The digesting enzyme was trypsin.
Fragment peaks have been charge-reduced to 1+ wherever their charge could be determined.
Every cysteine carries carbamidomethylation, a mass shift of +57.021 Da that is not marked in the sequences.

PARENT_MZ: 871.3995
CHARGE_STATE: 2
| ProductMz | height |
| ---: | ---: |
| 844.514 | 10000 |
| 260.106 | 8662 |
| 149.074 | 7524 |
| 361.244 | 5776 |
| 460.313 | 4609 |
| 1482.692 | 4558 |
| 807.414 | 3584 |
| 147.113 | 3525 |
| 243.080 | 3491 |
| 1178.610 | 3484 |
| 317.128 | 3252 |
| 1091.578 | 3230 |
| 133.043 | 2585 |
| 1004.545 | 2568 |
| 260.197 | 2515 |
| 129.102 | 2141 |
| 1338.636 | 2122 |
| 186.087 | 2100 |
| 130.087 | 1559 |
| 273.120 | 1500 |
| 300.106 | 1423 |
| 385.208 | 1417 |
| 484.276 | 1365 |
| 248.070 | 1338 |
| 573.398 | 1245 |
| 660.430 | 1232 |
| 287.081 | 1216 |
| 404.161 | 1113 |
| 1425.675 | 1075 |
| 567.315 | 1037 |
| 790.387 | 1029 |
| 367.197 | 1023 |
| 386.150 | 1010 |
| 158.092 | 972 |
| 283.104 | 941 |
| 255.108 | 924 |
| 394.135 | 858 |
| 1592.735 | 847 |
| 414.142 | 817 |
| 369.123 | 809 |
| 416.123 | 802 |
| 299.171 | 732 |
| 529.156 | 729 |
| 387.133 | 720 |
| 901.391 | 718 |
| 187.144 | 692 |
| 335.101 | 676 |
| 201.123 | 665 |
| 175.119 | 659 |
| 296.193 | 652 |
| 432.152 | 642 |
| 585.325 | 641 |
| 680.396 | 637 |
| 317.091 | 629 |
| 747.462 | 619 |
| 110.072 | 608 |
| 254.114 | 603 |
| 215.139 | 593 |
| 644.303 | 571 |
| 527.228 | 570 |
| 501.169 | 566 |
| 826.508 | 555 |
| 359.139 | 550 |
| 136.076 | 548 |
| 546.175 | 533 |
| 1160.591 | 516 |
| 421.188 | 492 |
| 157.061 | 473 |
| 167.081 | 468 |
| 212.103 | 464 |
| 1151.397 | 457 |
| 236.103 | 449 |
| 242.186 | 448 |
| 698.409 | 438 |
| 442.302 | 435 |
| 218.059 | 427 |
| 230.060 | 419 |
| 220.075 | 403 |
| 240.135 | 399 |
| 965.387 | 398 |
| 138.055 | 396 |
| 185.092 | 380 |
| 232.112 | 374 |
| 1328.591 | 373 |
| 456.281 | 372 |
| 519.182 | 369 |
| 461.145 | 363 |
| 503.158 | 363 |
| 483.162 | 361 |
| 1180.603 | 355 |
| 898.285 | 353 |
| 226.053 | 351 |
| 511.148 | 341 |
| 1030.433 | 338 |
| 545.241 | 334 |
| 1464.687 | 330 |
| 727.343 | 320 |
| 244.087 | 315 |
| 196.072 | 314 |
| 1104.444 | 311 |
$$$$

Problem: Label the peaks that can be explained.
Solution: y1 at 147.113; y2 at 260.197; y3 at 361.244; y4 at 460.313; y5 at 573.398; y6 at 660.430; y7 at 747.462; y8 at 844.514; y9 at 1004.545; y10 at 1091.578; y11 at 1178.610; y12 at 1338.636; y13 at 1425.675; y14 at 1482.692; b2 at 260.106; b3 at 317.128; b4 at 404.161; b8 at 898.285; y1-H2O at 129.102; y1-NH3 at 130.087; y2-H2O at 242.186; y4-H2O at 442.302; y8-H2O at 826.508; y11-H2O at 1160.591; y14-H2O at 1464.687; y15-H2O at 1592.735; b2-NH3 at 243.080; b4-H2O at 386.150; b4-NH3 at 387.133; b5-H2O at 546.175; b11-H2O at 1151.397; a2 at 232.112; internal-QG-CO at 158.092; internal-PS-H2O at 167.081; internal-PS at 185.092; internal-QG at 186.087; internal-TL-CO at 187.144; internal-SI at 201.123; internal-TL at 215.139; internal-SC-CO at 220.075; internal-SC-H2O at 230.060; internal-SC at 248.070; internal-QGS-H2O at 255.108; internal-QGS at 273.120; internal-SCS-H2O at 317.091; internal-SCS at 335.101; internal-PSSI at 385.208; internal-SSCP at 432.152; internal-PSSIV at 484.276; internal-PSSIVT at 585.325; C(cam) immonium at 133.043

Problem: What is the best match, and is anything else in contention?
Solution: MQGSCSSCPSSIVTLK
Confidence in the match: very high

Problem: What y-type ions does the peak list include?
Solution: y1, y2, y3, y4, y5, y6, y7, y8, y9, y10, y11, y12, y13 and y14.